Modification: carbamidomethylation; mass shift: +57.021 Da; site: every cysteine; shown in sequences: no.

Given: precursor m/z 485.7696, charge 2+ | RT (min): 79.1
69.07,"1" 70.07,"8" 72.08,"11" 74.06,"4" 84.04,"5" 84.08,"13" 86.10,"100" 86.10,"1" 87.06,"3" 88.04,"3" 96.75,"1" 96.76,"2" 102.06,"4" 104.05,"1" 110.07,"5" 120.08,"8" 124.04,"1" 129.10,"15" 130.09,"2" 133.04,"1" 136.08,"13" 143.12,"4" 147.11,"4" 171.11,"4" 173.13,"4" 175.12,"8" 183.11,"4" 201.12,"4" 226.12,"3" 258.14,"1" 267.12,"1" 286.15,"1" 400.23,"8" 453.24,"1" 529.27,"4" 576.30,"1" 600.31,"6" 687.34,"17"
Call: LGISAEPQR [0.99]
Mods: none
Molecular formula: C41H71N13O14
Precursor mass error: +0.3 ppm
Cleavages seen: 6 of 8
Protein match: cGMP-dependent protein kinase (TRIADDRAFT_30101, B3S658)
Measured neutral mass: 969.525 Da
Fragment annotation: [(175.12, "y1"), (400.23, "y3"), (529.27, "y4"), (600.31, "y5"), (687.34, "y6"), (171.11, "b2"), (286.15, "y2-NH3"), (143.12, "a2"), (173.13, "int IS-CO"), (183.11, "int IS-H2O"), (201.12, "int IS"), (226.12, "int PQ"), (258.14, "int GIS"), (70.07, "immonium P"), (84.04, "immonium E-H2O"), (86.10, "immonium L/I"), (102.06, "immonium E")]

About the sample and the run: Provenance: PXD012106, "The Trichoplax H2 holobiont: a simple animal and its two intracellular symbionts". Organism: Trichoplax sp. H2. Sample details: material: whole animals. Proteins were cut into peptides with trypsin. The measurements used Q Exactive as the mass spectrometer and HCD for fragmentation.